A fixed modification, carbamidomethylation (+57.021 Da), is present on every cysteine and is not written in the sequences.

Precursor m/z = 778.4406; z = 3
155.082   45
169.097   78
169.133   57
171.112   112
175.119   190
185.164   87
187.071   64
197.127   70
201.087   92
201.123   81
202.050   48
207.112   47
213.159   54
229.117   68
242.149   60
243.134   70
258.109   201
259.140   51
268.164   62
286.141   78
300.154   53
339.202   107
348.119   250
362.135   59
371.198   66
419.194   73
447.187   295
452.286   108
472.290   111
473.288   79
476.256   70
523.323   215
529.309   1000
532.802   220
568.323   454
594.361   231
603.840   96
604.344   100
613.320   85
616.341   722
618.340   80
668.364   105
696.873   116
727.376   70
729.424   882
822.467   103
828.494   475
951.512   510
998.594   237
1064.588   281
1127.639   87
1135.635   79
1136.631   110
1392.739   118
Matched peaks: y1 (175.119); y4 (472.290); y5 (529.309); y6 (616.341); y7 (729.424); y8 (828.494); y10 (998.594); y11 (1127.639); b2 (169.097); b4 (339.202); b5 (452.286); b6 (523.323); b7 (594.361); b9 (822.467); b10 (951.512); b11 (1064.588); b12 (1135.635); b15 (1392.739); y2-NH3 (259.140); GP internal (155.082); PV-CO internal (169.133); AV internal (171.112); VL-CO internal (185.164); EG internal (187.071); PV internal (197.127); AE internal (201.087); LS internal (201.123); VL internal (213.159); LD internal (229.117); EI internal (243.134); AEG internal (258.109); PAV internal (268.164); ALD internal (300.154); b12 isotope (1136.631)
Peptide matches:
- APAVLAALDEIAAEGLVLSGPVTR 98%
Formula: C104H177N27O33
Mass error: -0.1 ppm
Explained intensity: 74%
Bonds covered: 18 of 23
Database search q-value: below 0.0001
Taxon: Ruegeria pomeroyi
Precursor neutral mass: 2332.300 Da
Order taken from the database: A1-P2, A3-V4, L8-D9, P21-T23

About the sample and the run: The study's record names Alteromonas macleodii and Ruegeria pomeroyi DSS-3. Experimental condition: strain: DSS-3; material: cells; medium: acetate. Proteins were proteolysed with trypsin. Data acquired on Orbitrap Fusion.